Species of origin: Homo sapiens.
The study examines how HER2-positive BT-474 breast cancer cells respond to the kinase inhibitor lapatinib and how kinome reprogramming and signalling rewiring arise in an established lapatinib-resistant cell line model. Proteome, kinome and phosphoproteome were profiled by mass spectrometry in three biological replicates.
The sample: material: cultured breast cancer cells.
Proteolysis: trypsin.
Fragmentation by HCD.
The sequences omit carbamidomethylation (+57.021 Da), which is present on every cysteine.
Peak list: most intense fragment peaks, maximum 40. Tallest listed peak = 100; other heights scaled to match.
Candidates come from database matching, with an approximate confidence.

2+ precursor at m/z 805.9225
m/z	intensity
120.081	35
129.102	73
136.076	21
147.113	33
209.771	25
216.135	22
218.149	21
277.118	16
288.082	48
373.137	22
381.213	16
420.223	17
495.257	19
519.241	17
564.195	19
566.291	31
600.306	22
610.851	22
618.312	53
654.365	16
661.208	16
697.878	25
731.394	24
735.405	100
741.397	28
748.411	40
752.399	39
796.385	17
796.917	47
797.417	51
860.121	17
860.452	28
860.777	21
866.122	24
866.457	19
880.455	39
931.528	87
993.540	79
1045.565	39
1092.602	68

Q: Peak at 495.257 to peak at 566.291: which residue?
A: The spacing of 71.034 matches alanine (A), whose residue mass is 71.037.

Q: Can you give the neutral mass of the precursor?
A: The value is 1609.830 Da, the product of (m/z − 1.00728) and 2.

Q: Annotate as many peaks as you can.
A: 147.113 y1, 218.149 y2, 381.213 y3, 495.257 y4, 566.291 y5, 752.399 y7, 880.455 y8, 993.540 y9, 1092.602 y10, 610.851 y11 2+, 654.365 y12 2+, 697.878 y13 2+, 748.411 y14 2+, 519.241 b5, 618.312 b6, 731.394 b7, 1045.565 b10, 129.102 y1-H2O, 373.137 b4-H2O, 600.306 b6-H2O, 796.917 p-H2O 2+, 797.417 p-NH3 2+, 216.135 internal SK, 136.076 imm(Y)

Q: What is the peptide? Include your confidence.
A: DTSSKVIQSVANYAK [0.99]